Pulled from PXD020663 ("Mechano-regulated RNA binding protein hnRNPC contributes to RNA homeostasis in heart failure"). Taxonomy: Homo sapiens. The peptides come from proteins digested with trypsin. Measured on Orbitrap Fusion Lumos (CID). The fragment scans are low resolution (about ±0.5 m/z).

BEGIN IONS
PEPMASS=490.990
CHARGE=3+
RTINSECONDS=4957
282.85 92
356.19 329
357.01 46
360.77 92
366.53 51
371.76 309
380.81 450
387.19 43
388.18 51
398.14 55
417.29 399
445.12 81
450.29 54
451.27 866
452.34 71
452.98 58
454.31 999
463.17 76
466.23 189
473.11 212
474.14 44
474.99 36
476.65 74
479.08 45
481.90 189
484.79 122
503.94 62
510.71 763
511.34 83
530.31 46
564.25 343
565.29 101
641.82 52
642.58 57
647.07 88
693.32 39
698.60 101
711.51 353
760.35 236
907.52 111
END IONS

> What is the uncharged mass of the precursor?
It comes to 1469.948 Da, via (m/z − 1.00728) × 3.

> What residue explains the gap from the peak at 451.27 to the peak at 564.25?
The gap is 112.98, which matches leucine or isoleucine (L/I), residue mass 113.08.

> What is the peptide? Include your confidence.
[TMTpro]-LQTIFLK[TMTpro], 0.98

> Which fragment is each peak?
451.27 (y1), 564.25 (y2), 282.85 (y2^2), 711.51 (y3), 356.19 (y3^2), 463.17 (y5^2), 647.07 (b3), 760.35 (b4), 380.81 (b4^2), 907.52 (b5), 454.31 (b5^2), 510.71 (b6^2), 693.32 (y3-H2O), 371.76 (b4-H2O^2), 445.12 (b5-H2O^2), 452.34 (y1 M+1), 565.29 (y2 M+1)

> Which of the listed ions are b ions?
b3, b4, b5 and b6.

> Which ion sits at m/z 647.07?
You are looking at b3 at m/z 647.07, which corresponds to the first 3 residues (LQT), charge 1+.

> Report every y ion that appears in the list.
y1, y2, y3 and y5.

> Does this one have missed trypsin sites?
Zero missed sites.